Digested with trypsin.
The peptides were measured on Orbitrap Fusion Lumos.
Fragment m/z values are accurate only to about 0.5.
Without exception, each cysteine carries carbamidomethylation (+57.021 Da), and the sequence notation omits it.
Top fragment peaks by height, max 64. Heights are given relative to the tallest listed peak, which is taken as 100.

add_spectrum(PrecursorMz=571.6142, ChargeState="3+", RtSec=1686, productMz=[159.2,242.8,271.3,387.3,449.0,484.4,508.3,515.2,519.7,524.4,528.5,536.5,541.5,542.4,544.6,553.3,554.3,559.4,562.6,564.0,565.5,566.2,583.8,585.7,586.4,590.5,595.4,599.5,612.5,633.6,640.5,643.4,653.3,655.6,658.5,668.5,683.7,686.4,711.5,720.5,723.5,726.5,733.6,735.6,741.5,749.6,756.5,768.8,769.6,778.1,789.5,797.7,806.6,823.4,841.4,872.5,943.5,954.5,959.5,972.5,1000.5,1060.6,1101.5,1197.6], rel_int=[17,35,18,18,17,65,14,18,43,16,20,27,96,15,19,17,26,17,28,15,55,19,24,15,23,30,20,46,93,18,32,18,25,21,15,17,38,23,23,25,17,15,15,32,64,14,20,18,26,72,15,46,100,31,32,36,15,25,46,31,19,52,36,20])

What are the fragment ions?
ion	m/z
y3 +VIR	387.3
y4 +P	484.4
y4++	242.8
y5 +G	541.5
y6 +A	612.5
y7 +E	741.5
y8 +M	872.5
y9 +S	959.5
y10 +T	1060.6
y11 +H	1197.6
y11++	599.5
y13++ +EI	720.5
y14++ +D	778.1
y15++ +G	806.6
b2 +TG	159.2
b6	653.3
b8 +TS	841.4
b9 +M	972.5
b10 +E	1101.5
y6-NH3	595.4
y7-H2O	723.5
y13-H2O++	711.5
b9-H2O	954.5
y5++ or y2-NH3	271.3
y5 13C	542.4

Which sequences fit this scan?
1) TGDEIHTSMEAGPVIR, probability 0.99

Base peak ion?
The peak at m/z 806.6 is y15++: the last 15 residues (GDEIHTSMEAGPVIR), charge 2+.

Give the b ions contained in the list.
b2, b6, b8, b9 and b10.

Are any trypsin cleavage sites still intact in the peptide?
None.

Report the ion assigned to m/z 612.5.
Identity of m/z 612.5: y6 - the last 6 residues (AGPVIR), charge 1+.